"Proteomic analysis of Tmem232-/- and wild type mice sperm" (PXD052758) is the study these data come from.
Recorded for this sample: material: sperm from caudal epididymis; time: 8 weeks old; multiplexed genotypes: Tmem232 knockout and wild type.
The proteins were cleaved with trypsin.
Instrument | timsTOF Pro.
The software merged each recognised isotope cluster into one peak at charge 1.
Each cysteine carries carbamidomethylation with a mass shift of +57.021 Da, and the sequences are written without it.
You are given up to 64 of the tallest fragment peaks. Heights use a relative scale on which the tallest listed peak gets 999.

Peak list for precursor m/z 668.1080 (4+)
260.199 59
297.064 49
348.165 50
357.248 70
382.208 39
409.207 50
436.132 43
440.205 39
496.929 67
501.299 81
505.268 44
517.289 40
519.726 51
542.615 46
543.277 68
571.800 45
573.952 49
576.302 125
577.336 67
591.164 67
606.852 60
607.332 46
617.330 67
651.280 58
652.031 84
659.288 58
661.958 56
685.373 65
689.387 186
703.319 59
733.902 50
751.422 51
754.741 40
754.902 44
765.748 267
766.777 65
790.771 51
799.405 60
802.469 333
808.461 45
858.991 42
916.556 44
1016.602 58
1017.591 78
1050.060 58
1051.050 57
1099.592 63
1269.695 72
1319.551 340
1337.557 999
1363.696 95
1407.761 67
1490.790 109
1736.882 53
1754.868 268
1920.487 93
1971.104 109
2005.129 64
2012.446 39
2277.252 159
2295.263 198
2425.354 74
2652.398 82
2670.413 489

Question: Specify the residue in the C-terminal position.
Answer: Lysine, written K.

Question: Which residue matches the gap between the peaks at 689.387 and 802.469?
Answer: The spacing of 113.082 matches leucine or isoleucine (L/I), whose residue mass is 113.084.

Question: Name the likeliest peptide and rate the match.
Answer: DMKPVETHNLHTLHTILSTGSPLK (high, 99%)

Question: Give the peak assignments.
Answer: 260.20 y2, 357.25 y3, 501.30 y5, 577.34 y11^2, 689.39 y7, 765.75 y21^3, 802.47 y8, 808.46 y22^3, 1016.60 y10, 1050.06 y19^2, 1099.59 y20^2, 1736.88 b15-18, 1754.87 b15, 2277.25 y21-18, 2295.26 y21

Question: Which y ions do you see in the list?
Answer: y2, y3, y5, y7, y8, y10, y11, y19, y20, y21 and y22.

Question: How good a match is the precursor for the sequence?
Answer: By calculation the m/z is 668.1074, which means an error of +0.8 ppm.

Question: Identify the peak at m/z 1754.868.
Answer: Ion: b15. m/z: 1754.868. Corresponds to the first 15 residues (DMKPVETHNLHTLHT), charge 1+.

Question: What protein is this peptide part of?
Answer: Acetoacetyl-CoA synthetase (Aacs, Q9D2R0), residues 392 to 415.